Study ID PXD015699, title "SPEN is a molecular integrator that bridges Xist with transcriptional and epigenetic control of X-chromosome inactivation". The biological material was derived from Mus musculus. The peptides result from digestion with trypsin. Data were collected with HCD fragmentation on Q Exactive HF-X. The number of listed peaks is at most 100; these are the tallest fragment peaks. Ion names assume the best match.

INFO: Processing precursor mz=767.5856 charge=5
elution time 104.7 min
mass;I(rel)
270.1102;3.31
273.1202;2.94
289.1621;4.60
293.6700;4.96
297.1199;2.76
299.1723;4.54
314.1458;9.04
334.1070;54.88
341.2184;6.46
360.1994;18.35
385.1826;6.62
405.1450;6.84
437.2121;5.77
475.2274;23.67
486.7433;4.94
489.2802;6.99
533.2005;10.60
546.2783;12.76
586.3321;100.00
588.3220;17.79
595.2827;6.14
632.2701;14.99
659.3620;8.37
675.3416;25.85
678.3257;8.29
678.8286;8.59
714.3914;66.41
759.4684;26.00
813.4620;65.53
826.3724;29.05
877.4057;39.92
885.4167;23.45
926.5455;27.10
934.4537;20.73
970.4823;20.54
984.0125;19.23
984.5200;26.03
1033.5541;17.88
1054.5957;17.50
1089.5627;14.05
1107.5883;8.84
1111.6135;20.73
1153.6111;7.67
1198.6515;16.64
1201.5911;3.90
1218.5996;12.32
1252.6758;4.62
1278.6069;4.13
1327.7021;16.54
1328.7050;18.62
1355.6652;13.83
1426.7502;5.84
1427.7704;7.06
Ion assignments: y3 +NAR = 360.1994, y4 +D = 475.2274, y6 +SL = 675.3416, y8 +SD = 877.4057, y10 +IV = 1089.5627, y11 +E = 1218.5996, y12 +H = 1355.6652, y12(2+) = 678.3257, y18(2+) = 984.0125, y19(2+) +V = 1033.5541, b3 +NAQ = 314.1458, b4 +A = 385.1826, b18(2+) = 934.4537, y11-NH3 = 1201.5911, b3-NH3 = 297.1199, b16-H2O(2+) = 826.3724, y12(2+) M+1 = 678.8286, y18(2+) M+1 = 984.5200
Suggested sequence: NAQAPAHPSAHLEEDTVVAVLNTIHEIVSDSLDNAR [90%]
PTMs: none; Elemental formula: C163H261N49O58; Calculated monoisotopic mass: 3832.8980 Da; Share of listed intensity explained: 32%; Bonds covered: 11 of 35; Protein's organism: Mus musculus; Precursor neutral mass: 3832.892 Da; Order taken from the database: N1-Q3, P5-V17, A19-I24, I27-V28, S29-D30, S31-L32, N34-R36
Likely co-fragmented peptide: DRLSASSLTMESFAFLWAGGR (3+, m/z 768.05): y3 = 289.1621, y5 = 546.2783, y6 = 659.3620, b12 = 1278.6069